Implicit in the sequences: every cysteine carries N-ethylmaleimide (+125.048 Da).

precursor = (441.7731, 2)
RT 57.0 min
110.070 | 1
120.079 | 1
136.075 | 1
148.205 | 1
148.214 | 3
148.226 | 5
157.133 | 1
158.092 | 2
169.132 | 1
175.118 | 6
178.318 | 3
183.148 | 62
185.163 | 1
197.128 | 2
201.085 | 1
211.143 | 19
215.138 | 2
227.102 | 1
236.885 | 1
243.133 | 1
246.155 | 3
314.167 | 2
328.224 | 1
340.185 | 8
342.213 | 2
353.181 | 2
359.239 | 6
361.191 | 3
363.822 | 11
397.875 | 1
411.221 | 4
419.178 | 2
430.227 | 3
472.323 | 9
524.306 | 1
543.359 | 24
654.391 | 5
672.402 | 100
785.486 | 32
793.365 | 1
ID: PIEAILAR
Chance of being right: 99%
Close rivals: none in contention
PTMs: none | Elemental formula: C40H71N11O11 | Precursor mass error: -2.0 ppm | Cleavage: one end was not made by the enzyme | Order not fixed by the main ion series: none
Fragment assignments: y1-NH3 (158.092), y1 (175.118), a2 (183.148), internal EA (201.085), b2 (211.143), internal IE-CO (215.138), internal IE (243.133), y2 (246.155), b3 (340.185), y3-NH3 (342.213), y3 (359.239), b4 (411.221), y4 (472.323), b5 (524.306), y5 (543.359), y6-H2O (654.391), y6 (672.402), y7 (785.486)

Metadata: Organisms in this study: Yarrowia lipolytica and Rhodotorula toruloides. Sample conditions: strain: IFO0880; material: cells; method: label-free data-dependent acquisition, Orbitrap Fusion Lumos. enzyme=trypsin. Fragment ions were generated by HCD.